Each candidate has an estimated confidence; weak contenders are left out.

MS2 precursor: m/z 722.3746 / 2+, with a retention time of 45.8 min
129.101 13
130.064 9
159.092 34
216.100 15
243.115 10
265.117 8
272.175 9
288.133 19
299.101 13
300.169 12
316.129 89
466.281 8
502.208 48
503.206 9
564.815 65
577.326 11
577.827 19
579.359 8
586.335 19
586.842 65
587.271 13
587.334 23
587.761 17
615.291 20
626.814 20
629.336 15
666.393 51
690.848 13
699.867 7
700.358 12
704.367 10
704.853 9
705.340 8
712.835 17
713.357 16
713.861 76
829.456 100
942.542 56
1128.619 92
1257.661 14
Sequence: WEWLYSIYRK
Reliability: 99%
Not ruled out: none in contention
Modifications: none | Chemical formula: C72H98N16O16 | Monoisotopic mass: 1442.7347 Da | Error: -0.0 ppm | Share of listed intensity explained: 68% | Cleavages seen: 7 of 9
Fragment ions:
129.101 13 y1-H2O+
130.064 9 unassigned
159.092 34 imm. W
216.100 15 unassigned
243.115 10 unassigned
265.117 8 unassigned
272.175 9 WL-CO internal
288.133 19 a2+
299.101 13 unassigned
300.169 12 WL internal
316.129 89 b2+
466.281 8 y3+
502.208 48 b3+
503.206 9 unassigned
564.815 65 y8++
577.326 11 unassigned
577.827 19 unassigned
579.359 8 y4+
586.335 19 unassigned
586.842 65 unassigned
587.271 13 unassigned
587.334 23 unassigned
587.761 17 unassigned
615.291 20 b4+
626.814 20 unassigned
629.336 15 y9++
666.393 51 y5+
690.848 13 unassigned
699.867 7 unassigned
700.358 12 unassigned
704.367 10 unassigned
704.853 9 unassigned
705.340 8 unassigned
712.835 17 unassigned
713.357 16 unassigned
713.861 76 precursor-NH3++
829.456 100 y6+
942.542 56 y7+
1128.619 92 y8+
1257.661 14 y9+

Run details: Sample conditions: run type: standard. Fragmentation: HCD. Material: synthetic peptides.